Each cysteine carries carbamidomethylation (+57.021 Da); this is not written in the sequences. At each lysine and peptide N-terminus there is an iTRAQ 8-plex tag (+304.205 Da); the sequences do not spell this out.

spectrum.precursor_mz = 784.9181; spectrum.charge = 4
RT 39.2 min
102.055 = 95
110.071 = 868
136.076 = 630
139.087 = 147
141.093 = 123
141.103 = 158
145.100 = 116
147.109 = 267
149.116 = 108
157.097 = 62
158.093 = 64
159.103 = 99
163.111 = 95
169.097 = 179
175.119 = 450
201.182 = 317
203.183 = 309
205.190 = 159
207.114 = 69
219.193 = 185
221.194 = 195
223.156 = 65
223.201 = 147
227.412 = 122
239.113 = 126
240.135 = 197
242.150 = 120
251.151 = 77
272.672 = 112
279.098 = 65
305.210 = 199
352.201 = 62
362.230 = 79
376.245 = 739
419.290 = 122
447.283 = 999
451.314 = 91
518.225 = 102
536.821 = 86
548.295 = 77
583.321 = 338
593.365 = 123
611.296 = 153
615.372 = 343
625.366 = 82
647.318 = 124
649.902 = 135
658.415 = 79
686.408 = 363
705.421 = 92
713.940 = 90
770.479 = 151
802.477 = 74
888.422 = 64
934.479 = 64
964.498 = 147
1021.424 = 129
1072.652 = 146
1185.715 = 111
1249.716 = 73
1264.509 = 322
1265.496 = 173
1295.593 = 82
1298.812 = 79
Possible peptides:
- AAPAAYDESDTHLQILGKPVM(ox)ER (confidence 90%)
Formula: C123[13C]14H222N36[15N]2O43S; Precursor mass error: -1.6 ppm; Backbone bonds with an ion: 10 of 22; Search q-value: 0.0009; Protein match: Guanidinoacetate N-methyltransferase (GAMT, A0A452E1U9); Residues: 22-44; Protein's organism: Capra hircus
Peak labels: 447.283 is b2, 110.071 is imm H, 376.245 is b1, 136.076 is imm Y, 175.119 is y1, 686.408 is b5, 615.372 is b4, 305.210 is tag ion, 240.135 is int. APA, 169.097 is int. AP, 141.103 is int. AP-CO, 770.479 is y11-CH4SO 2+, 964.498 is b7, 239.113 is int. TH, 647.318 is y5, 593.365 is y8-CH4SO 2+, 419.290 is a2, 242.150 is int. LQ, 1185.715 is y8-CH4SO, 518.225 is int. PAAYD, 102.055 is imm E, 625.366 is y8 2+, 1295.593 is b10, 658.415 is a5, 251.151 is int. HL, 802.477 is y11 2+, 1249.716 is y8, 279.098 is int. YD, 158.093 is y1-NH3

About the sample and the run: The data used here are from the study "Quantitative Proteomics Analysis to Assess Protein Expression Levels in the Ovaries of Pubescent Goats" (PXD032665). Material from Capra hircus was analysed. Recorded for this sample: strain: Anhui white goat; material: ovary; itraq mix: prepubertal and pubertal ovaries. For digestion, trypsin was used. Acquisition instrument: Q Exactive HF.